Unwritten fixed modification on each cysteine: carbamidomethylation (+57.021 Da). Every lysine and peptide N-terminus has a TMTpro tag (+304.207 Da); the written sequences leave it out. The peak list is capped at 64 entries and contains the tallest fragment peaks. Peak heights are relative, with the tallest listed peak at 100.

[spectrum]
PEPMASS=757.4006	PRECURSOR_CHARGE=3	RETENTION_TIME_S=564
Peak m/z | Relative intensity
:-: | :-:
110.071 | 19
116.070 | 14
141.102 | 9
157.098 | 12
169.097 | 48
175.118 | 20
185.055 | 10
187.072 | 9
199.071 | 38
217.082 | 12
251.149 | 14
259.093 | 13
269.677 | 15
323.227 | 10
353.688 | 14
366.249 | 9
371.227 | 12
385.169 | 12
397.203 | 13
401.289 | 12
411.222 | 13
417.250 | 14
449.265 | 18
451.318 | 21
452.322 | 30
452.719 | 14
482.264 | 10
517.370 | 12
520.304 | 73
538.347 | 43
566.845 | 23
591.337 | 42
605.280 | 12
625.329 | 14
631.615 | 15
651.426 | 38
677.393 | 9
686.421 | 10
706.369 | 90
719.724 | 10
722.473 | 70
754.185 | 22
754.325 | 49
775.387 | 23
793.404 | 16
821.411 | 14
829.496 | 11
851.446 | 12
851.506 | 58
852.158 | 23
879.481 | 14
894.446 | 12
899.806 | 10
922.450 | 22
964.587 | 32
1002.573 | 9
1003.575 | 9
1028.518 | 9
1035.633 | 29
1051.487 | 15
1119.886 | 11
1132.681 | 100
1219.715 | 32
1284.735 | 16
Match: GSAADSEESPAIEAIHLLR
Estimated probability: 0.99
PTMs: only the fixed ones
Theoretical neutral mass: 2269.1875 Da
Error: -3.3 ppm
Cleavages seen: 16 of 18
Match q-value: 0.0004
Source protein: Delta-aminolevulinic acid dehydratase (ALAD, P13716)
Order not fixed by the main ion series: G1-S2
Fragment ions:
m/z 110.071: H immonium
m/z 141.102: internal-PA-CO
m/z 169.097: internal-PA
m/z 175.118: y(1)
m/z 187.072: internal-AD
m/z 199.071: internal-SE-H2O
m/z 217.082: internal-SE
m/z 251.149: internal-IH
m/z 259.093: internal-EE
m/z 269.677: y(4)++
m/z 385.169: internal-ESPA
m/z 401.289: y(3)
m/z 411.222: internal-PAIE
m/z 417.250: y(7)-H2O++
m/z 449.265: b(2)
m/z 482.264: internal-PAIEA
m/z 520.304: b(3)
m/z 538.347: y(4)
m/z 566.845: y(10)++
m/z 591.337: b(4)
m/z 651.426: y(5)
m/z 706.369: b(5)
m/z 722.473: y(6)
m/z 775.387: b(6)-H2O
m/z 793.404: b(6)
m/z 851.506: y(7)
m/z 894.446: a(7)
m/z 922.450: b(7)
m/z 964.587: y(8)
m/z 1035.633: y(9)
m/z 1051.487: b(8)
m/z 1132.681: y(10)
m/z 1219.715: y(11)

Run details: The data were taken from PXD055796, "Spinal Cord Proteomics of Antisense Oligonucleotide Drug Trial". Biological source: Homo sapiens. The sample: run type: fraction series; material: spinal cord tissue; extract: high-pH reversed-phase peptide fraction; fraction: 58. The protease used was trypsin. Instrument and fragmentation method: Orbitrap Astral, HCD.